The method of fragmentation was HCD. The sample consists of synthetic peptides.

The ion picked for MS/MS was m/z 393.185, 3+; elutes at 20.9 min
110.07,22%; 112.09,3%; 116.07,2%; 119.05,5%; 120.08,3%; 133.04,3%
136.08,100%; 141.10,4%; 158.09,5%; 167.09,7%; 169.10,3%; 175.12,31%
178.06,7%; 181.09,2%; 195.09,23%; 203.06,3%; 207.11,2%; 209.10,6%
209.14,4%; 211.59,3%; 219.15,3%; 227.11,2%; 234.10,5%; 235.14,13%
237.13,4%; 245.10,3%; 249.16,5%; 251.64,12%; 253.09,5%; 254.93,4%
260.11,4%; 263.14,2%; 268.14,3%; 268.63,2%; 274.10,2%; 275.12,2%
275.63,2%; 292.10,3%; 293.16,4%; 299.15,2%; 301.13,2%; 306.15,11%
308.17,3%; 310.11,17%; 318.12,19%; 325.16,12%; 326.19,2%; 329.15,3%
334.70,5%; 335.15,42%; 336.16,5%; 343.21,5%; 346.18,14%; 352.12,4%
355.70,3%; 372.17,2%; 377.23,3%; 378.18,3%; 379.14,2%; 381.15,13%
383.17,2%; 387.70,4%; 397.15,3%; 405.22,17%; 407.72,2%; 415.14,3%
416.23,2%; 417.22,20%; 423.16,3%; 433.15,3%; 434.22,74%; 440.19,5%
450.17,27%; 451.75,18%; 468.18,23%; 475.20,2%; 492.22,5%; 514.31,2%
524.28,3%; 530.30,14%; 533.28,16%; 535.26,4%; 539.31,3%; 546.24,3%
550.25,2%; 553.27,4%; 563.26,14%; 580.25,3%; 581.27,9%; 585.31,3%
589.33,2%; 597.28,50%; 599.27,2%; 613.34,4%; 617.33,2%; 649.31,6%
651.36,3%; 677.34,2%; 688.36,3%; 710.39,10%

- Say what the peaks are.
    110.07 imm(H)
  112.09 imm(R-NH3)
  133.04 imm(C(cam))
  136.08 imm(Y)
  158.09 y1-NH3
  167.09 a2
  175.12 y1
  195.09 b2
  253.09 HD internal
  260.11 VC[+57.0215] internal
  292.10 b3-H2O
  310.11 b3
  318.12 y2-NH3
  335.15 y2
  381.15 b4
  434.22 y3
  440.19 a5
  450.17 b5-H2O
  468.18 b5
  553.27 a6
  563.26 b6-H2O
  580.25 y4-NH3
  581.27 b6
  597.28 y4

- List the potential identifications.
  {"GHDASIYVC[+57.0215]R": 0.99}

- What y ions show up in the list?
  y1, y2, y3 and y4.

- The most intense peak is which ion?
  The ion imm(Y) accounts for m/z 136.08: the immonium ion of tyrosine.